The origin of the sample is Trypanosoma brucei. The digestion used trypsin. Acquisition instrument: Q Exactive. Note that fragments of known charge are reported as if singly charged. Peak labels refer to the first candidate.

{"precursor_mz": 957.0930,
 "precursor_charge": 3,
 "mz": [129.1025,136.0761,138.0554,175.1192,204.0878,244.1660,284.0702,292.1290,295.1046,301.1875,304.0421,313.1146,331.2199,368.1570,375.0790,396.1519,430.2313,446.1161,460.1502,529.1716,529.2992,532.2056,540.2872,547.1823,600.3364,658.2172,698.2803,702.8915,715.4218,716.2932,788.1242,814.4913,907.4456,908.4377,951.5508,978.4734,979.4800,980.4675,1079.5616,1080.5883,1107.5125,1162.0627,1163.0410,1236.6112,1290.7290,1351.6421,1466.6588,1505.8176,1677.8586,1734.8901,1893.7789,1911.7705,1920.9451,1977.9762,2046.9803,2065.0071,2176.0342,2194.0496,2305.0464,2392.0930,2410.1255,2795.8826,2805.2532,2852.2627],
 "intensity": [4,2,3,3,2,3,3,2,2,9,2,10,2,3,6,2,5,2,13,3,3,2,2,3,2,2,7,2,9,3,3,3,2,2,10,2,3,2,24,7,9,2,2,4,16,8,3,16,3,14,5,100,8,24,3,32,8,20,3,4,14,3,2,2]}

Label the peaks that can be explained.
- 175.1192: y1 +R
- 331.2199: y2 +R
- 715.4218: y6
- 814.4913: y7 +V
- 951.5508: y8 +H
- 1080.5883: y9 +E
- 1290.7290: y11 +PL
- 702.8915: y12 2+ +N
- 1505.8176: y13 +T
- 1677.8586: y15 +GD
- 1734.8901: y16 +G
- 1920.9451: y18 +GE
- 1977.9762: y19 +G
- 2065.0071: y20 +S
- 2194.0496: y21 +E
- 2410.1255: y23 +SE
- 313.1146: b3 +[-17.0265]-QSN
- 460.1502: b4 +M[+15.9949]
- 547.1823: b5 +S
- 2046.9803: y20-H2O
- 2176.0342: y21-H2O
- 295.1046: b3-H2O
- 396.1519: b4-CH4SO
- 529.1716: b5-H2O
- 658.2172: b6-H2O

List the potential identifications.
[-17.0265]-QSNM[+15.9949]SEESGGEGGDTNPLEHVGVVERR
Est. probability: 99%

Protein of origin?
Sodium stibogluconate resistance protein (Tb07.27E10.660, Q57ZF5), residues 168 to 194.